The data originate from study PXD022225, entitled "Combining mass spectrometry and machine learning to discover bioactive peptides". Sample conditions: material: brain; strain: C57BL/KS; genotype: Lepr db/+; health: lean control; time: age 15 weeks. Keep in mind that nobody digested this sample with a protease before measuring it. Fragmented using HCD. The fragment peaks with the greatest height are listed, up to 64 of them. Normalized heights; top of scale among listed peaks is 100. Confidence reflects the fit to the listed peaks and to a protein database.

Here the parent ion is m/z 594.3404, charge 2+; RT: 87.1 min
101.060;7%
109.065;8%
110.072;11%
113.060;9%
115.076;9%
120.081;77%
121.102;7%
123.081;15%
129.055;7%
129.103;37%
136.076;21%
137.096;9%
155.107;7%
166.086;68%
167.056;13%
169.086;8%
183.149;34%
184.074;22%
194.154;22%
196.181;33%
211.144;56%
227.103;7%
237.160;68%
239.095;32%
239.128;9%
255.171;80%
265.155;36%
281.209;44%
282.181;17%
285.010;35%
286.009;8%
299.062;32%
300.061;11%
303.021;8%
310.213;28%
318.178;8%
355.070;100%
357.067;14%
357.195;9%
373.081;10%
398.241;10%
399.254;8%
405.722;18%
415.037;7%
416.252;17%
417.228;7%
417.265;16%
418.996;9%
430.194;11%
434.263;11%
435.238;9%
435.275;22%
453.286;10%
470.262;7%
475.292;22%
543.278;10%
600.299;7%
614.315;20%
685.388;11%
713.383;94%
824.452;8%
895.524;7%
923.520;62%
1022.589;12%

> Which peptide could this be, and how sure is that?
DKADIAVPLVF
Chance of being right: 0.99
Close rivals: none in contention

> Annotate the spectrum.
120.081 F immonium
166.086 y1
227.103 b2-NH3
265.155 y2
310.213 internal VPL
357.195 b7^2
405.722 b8^2
430.194 b4
475.292 y4
543.278 b5
614.315 b6
685.388 a7
713.383 b7
895.524 a9
923.520 b9
1022.589 b10

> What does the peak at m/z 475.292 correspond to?
The ion at m/z 475.292 is y4, corresponding to the last 4 residues (PLVF), charge 1+.

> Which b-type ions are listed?
b4, b5, b6, b7, b8, b9 and b10.

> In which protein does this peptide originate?
Microtubule-associated protein 6 (Map6, Q7TSJ2), residues 20 to 30.